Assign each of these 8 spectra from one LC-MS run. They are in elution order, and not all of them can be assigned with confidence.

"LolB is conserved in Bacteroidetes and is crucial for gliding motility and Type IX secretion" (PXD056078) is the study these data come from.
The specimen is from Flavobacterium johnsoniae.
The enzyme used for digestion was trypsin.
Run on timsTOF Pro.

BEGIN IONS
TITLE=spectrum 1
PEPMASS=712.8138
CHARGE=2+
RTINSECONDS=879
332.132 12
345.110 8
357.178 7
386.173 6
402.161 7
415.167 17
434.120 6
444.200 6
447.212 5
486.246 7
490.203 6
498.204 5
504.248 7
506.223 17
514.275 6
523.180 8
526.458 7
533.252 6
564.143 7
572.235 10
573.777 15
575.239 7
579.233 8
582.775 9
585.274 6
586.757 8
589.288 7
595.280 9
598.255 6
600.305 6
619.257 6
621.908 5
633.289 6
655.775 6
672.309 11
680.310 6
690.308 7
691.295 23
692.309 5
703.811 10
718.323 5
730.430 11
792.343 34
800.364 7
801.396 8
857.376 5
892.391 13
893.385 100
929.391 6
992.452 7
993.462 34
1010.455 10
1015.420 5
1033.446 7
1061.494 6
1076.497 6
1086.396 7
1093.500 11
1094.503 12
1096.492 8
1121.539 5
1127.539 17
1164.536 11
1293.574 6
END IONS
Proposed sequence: MEATVTTAN(deam)NDEK
Confidence in the match: 50%
Competing matches: MEATVTTANN(deam)DEK, 40%
Measured neutral mass: 1423.613 Da
Peaks accounted for (best match):
* 691.295 = y6+
* 792.343 = y7+
* 893.385 = y8+
* 992.452 = y9+
* 1093.500 = y10+
* 1164.536 = y11+
* 582.775 = y11++
* 1293.574 = y12+
* 332.132 = b3+
* 633.289 = b6+
* 573.777 = y11-H2O++
* 415.167 = b4-H2O+
* 703.811 = precursor-H2O++
* 402.161 = int. TAN(deam)N
* 1094.503 = y10+ isotope

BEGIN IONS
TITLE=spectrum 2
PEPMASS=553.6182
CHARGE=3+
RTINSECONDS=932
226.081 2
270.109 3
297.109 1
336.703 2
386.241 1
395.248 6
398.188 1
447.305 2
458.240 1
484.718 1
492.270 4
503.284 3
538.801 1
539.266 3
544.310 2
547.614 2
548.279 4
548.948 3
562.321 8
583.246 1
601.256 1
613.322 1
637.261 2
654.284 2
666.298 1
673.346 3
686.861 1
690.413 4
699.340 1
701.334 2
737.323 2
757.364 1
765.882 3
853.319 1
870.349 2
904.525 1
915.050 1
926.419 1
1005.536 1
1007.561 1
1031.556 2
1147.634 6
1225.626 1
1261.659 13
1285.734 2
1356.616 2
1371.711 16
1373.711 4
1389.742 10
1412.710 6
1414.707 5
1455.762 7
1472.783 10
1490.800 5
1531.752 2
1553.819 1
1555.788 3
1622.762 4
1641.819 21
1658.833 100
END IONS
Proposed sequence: DAT(-h2o)QNAATDVKDATKK
Confidence in the match: 55%
Competing matches: D(-h2o)ATQNAATDVKDATKK, 35%
From protein: Late embryogenesis abundant protein (SAMN05444388_101126, A0A1M6RQP1); Taxon: Flavobacterium johnsoniae; Measured neutral mass: 1657.833 Da
Peaks accounted for (best match):
* 562.321 = y5+
* 690.413 = y6+
* 395.248 = y7++
* 904.525 = y8+
* 503.284 = y9++
* 538.801 = y10++
* 1147.634 = y11+
* 1261.659 = y12+
* 1389.742 = y13+
* 1472.783 = y14+
* 270.109 = b3+
* 583.246 = b6+
* 654.284 = b7+
* 870.349 = b9+
* 544.310 = y5-H2O+
* 336.703 = y6-H2O++
* 386.241 = y7-H2O++
* 1371.711 = y13-H2O+
* 686.861 = y13-NH3++
* 1455.762 = y14-NH3+
* 637.261 = b7-NH3+
* 737.323 = b8-H2O+
* 853.319 = b9-NH3+
* 547.614 = precursor-H2O+++
* 1658.833 = precursor+

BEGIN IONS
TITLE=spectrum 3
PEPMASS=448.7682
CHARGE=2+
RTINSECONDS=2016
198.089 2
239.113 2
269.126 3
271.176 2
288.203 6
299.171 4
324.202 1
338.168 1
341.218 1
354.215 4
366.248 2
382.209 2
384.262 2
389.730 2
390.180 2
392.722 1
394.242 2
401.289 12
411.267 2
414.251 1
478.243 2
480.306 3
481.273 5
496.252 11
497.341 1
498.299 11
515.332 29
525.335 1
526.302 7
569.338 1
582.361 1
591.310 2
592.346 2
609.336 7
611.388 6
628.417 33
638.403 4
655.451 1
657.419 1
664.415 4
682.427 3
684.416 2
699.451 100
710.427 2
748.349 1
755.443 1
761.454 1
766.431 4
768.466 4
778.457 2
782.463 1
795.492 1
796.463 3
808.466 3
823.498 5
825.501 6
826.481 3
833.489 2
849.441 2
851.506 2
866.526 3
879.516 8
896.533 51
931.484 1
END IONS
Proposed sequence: AGS(-h2o)ALNLLR
Confidence in the match: 90%
Formula: C39H69N13O11; Calculated monoisotopic mass: 895.5239 Da; Measured neutral mass: 895.522 Da; Order not shown by the fragments: L8-R9
Peaks accounted for:
* 288.203 = y2+
* 401.289 = y3+
* 515.332 = y4+
* 628.417 = y5+
* 699.451 = y6+
* 768.466 = y7+
* 825.501 = y8+
* 198.089 = b3+
* 269.126 = b4+
* 382.209 = b5+
* 496.252 = b6+
* 609.336 = b7+
* 271.176 = y2-NH3+
* 384.262 = y3-NH3+
* 498.299 = y4-NH3+
* 611.388 = y5-NH3+
* 682.427 = y6-NH3+
* 808.466 = y8-NH3+
* 478.243 = b6-H2O+
* 354.215 = a5+
* 896.533 = precursor+
* 299.171 = int. ALN
* 341.218 = int. LNL

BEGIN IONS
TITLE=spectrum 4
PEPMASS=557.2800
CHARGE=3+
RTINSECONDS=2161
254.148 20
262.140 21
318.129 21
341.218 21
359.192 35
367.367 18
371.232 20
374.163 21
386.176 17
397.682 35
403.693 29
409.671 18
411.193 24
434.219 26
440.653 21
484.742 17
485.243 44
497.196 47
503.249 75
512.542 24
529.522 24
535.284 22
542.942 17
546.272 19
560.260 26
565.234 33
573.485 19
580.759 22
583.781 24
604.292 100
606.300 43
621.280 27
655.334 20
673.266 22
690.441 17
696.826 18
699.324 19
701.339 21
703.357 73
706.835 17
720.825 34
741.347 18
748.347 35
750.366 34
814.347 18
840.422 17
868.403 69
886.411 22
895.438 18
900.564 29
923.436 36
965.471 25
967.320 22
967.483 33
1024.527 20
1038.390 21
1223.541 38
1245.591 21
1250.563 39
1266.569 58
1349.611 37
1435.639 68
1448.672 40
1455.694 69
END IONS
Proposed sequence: GLGITVSSEVVTGSPDK with an aluminium ion in place of three protons (+23.958 Da); the site is not settled
Confidence in the match: 90%
From protein: SusC-like TonB-dependent receptor (Fjoh_0403, A5FMY7); Taxon: Flavobacterium johnsoniae; Measured neutral mass: 1668.818 Da
Peaks accounted for:
* 262.140 = y2+
* 359.192 = y3+
* 503.249 = y5+
* 604.292 = y6+
* 703.357 = y7+
* 750.366 = y15++
* 341.218 = b4+
* 868.403 = b9+
* 967.483 = b10+
* 485.243 = y5-H2O+
* 741.347 = y15-H2O++
* 371.232 = int. GITV

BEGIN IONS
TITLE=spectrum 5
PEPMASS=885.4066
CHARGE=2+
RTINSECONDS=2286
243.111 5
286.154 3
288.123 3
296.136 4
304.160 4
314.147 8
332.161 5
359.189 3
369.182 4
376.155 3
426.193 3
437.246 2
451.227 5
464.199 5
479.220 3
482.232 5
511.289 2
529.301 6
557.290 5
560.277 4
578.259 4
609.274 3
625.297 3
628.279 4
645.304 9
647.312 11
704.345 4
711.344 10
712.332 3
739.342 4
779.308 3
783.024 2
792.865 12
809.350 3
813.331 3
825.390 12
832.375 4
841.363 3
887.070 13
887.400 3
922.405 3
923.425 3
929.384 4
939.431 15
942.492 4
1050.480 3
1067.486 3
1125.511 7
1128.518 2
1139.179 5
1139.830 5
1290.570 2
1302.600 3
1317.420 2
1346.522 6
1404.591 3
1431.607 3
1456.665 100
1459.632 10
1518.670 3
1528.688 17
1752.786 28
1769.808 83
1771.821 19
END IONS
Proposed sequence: ANGAPAYWNNPYFER
Confidence in the match: 99%
Formula: C82H108N22O23; Calculated monoisotopic mass: 1768.7958 Da; From protein: SusC-like TonB-dependent receptor (Fjoh_0403, A5FMY7); Taxon: Flavobacterium johnsoniae; Measured neutral mass: 1768.799 Da; Termini: one end was not made by the enzyme; Order not shown by the fragments: A1-N2, P5-A6, P11-Y12, E14-R15
Peaks accounted for:
* 304.160 = y2+
* 451.227 = y3+
* 711.344 = y5+
* 825.390 = y6+
* 939.431 = y7+
* 1125.511 = y8+
* 1456.665 = y11+
* 792.865 = y13++
* 243.111 = b3+
* 314.147 = b4+
* 482.232 = b6+
* 645.304 = b7+
* 286.154 = y2-H2O+
* 922.405 = y7-NH3+
* 841.363 = y14-NH3++
* 296.136 = b4-H2O+
* 628.279 = b7-NH3+
* 1769.808 = precursor+
* 332.161 = int. PAY

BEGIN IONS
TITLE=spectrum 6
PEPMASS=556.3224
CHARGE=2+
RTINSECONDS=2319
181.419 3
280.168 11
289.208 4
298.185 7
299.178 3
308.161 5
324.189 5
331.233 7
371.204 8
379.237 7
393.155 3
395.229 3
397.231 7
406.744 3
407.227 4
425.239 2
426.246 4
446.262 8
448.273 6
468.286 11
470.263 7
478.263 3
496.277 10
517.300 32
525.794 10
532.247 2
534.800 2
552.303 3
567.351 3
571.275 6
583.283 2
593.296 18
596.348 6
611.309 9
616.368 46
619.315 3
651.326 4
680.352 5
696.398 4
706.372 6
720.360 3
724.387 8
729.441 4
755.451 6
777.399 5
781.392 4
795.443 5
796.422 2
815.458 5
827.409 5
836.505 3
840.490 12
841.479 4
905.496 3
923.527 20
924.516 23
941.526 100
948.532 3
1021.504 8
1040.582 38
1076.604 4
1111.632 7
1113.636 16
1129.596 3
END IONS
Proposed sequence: AVET(-h2o)IVADLAK
Confidence in the match: 75%
Competing matches: AVE(-h2o)TIVADLAK, 15%
From protein: Chaperonin GroEL (groEL, A5FIV1); Taxon: Flavobacterium johnsoniae; Measured neutral mass: 1110.630 Da
Peaks accounted for (best match):
* 331.233 = y3+
* 446.262 = y4+
* 517.300 = y5+
* 616.368 = y6+
* 729.441 = y7+
* 406.744 = y8++
* 941.526 = y9+
* 1040.582 = y10+
* 496.277 = b5+
* 923.527 = y9-H2O+
* 924.516 = y9-NH3+
* 478.263 = b5-H2O+
* 1111.632 = precursor+
* 425.239 = int. VET(-h2o)I

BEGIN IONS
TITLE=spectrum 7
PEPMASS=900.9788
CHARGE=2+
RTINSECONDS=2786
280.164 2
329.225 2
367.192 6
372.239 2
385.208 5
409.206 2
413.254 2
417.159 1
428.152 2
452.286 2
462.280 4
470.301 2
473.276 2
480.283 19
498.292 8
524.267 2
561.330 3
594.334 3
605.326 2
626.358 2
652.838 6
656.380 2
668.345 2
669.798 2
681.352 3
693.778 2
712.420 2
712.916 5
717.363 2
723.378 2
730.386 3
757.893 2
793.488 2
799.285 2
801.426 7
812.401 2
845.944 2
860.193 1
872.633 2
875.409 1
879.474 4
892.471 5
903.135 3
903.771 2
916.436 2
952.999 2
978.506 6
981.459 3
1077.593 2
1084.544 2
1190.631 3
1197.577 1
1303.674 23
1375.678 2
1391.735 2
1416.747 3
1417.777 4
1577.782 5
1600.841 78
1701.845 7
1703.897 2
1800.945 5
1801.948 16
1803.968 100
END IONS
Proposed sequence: VTPSIPEVQQEFASLR
Confidence in the match: 65%
Measured neutral mass: 1799.943 Da
Peaks accounted for:
* 978.506 = y8+
* 1303.674 = y11+
* 1416.747 = y12+
* 1600.841 = y14+
* 385.208 = b4+
* 498.292 = b5+
* 280.164 = b3-H2O+
* 367.192 = b4-H2O+
* 480.283 = b5-H2O+
* 470.301 = a5+
* 892.471 = precursor-NH3++
* 1800.945 = precursor+

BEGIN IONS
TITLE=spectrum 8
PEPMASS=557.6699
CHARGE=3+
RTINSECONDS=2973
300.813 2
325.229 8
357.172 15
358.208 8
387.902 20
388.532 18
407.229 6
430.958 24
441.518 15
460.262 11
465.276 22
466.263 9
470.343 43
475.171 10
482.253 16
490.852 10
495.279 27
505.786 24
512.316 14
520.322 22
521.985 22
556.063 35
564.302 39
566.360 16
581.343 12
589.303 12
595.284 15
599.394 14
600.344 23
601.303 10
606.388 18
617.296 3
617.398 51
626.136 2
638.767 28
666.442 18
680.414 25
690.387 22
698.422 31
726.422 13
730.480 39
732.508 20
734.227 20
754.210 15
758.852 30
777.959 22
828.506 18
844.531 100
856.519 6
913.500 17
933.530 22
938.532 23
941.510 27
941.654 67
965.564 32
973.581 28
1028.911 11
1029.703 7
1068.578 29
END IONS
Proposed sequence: GKINVSVENIFPLIK
Confidence in the match: 90%
Formula: C78H131N19O21; Calculated monoisotopic mass: 1669.9767 Da; Measured neutral mass: 1669.988 Da; Termini: one end was not made by the enzyme; Order not shown by the fragments: G1-V5, S6-V7, P12-K15
Peaks accounted for:
* 470.343 = y4+
* 617.398 = y5+
* 730.480 = y6+
* 844.531 = y7+
* 973.581 = y8+
* 512.316 = b5+
* 698.422 = b7+
* 941.510 = b9+
* 581.343 = b6-H2O+
* 680.414 = b7-H2O+